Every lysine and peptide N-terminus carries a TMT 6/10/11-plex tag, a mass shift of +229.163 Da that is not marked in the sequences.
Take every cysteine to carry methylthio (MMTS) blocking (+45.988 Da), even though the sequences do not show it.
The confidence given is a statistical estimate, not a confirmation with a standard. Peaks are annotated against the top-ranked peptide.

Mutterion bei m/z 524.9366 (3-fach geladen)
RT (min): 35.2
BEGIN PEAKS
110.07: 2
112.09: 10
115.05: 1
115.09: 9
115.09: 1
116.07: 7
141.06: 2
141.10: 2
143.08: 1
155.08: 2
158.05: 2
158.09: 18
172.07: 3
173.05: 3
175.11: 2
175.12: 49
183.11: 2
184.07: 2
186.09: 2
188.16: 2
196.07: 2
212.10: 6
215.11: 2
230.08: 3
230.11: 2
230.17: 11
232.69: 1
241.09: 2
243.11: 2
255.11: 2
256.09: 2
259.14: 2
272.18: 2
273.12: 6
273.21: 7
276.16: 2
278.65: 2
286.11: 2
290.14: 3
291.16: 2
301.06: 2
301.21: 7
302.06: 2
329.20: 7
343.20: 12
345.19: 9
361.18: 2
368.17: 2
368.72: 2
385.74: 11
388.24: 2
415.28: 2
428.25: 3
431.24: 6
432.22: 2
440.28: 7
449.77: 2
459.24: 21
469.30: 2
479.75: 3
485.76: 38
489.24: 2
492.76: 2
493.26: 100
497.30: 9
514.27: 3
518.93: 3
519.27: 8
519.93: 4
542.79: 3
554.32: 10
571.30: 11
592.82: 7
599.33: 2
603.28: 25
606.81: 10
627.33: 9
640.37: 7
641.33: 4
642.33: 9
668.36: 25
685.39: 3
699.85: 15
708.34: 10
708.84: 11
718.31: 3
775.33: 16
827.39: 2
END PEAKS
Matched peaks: R-NH3 immonium 112.09 | internal-GG 115.05 | internal-AA-CO 115.09 | internal-AA 143.08 | y1-NH3 158.09 | internal-GN 172.07 | internal-GD 173.05 | y1 175.12 | internal-GGA 186.09 | internal-GDG 230.08 | intact tag 230.17 | internal-GGGA 243.11 | y2-NH3 273.12 | a1 273.21 | y2 290.14 | b1 301.21 | b5++ 343.20 | y3 361.18 | b7++ 428.25 | y4 432.22 | b2-NH3 440.28 | b8++ 485.76 | y5 489.24 | b3-NH3 497.30 | b9++ 514.27 | parent-H2O+++ 518.93 | parent-NH3+++ 519.27 | b10++ 542.79 | b4-NH3 554.32 | b11++ 571.30 | y7 603.28 | b12++ 606.81 | b13++ 642.33 | b5-NH3 668.36 | b5 685.39 | b14++ 699.85 | y8 718.31 | y9 775.33
Plausible peptides:
#1 ARGGNIGDGGGAADR: 0.99
Chemical formula: C59[13C]4H106N23[15N]O23
Precursor error: -5.6 ppm
Intensity explained: 55%
Order not shown by the fragments: R2-N5

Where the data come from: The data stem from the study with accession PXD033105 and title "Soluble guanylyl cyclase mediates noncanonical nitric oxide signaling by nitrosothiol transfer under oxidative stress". The study's record names Mus musculus and Rattus norvegicus. The proteins underwent trypsin digestion. These spectra were measured on Q Exactive HF.